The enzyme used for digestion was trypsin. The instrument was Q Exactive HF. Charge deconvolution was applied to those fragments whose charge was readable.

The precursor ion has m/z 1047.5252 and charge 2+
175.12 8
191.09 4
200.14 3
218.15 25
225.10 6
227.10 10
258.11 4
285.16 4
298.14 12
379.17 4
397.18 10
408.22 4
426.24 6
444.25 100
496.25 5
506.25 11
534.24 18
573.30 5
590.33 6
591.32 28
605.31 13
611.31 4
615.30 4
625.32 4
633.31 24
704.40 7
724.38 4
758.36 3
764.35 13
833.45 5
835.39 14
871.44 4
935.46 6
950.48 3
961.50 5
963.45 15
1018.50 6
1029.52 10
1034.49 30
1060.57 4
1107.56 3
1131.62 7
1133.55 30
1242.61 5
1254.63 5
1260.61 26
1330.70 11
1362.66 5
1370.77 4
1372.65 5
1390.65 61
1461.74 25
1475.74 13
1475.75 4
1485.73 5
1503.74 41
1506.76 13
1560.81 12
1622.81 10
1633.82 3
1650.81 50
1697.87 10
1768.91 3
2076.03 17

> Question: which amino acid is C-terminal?
K (lysine).

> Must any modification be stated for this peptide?
The answer is no.

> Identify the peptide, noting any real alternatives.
{"HSTAHVMAQAVQELFPEAK": 0.99}

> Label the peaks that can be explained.
200.14 [y2-H2O], 218.15 [y2], 225.10 [b2], 227.10 [internal PE], 258.11 [internal QE], 298.14 [internal PEA], 379.17 [b4-H2O], 397.18 [b4], 426.24 [y4-H2O], 444.25 [y4], 506.25 [a5], 534.24 [b5], 573.30 [y5-H2O], 591.32 [y5], 605.31 [a6], 615.30 [b6-H2O], 633.31 [b6], 704.40 [y6], 764.35 [b7], 833.45 [y7], 835.39 [b8], 935.46 [a9], 961.50 [y8], 963.45 [b9], 1034.49 [b10], 1060.57 [y9], 1131.62 [y10], 1133.55 [b11], 1330.70 [y12], 1362.66 [a13], 1372.65 [b13-H2O], 1390.65 [b13], 1461.74 [y13], 1475.75 [a14], 1485.73 [b14-H2O], 1503.74 [b14], 1560.81 [y14], 1622.81 [a15], 1650.81 [b15], 1697.87 [y15], 1768.91 [y16]

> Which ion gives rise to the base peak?
The identity of the m/z 444.25 peak is y4: the last 4 residues (PEAK), charge 1+.

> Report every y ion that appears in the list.
y2, y4, y5, y6, y7, y8, y9, y10, y12, y13, y14, y15 and y16.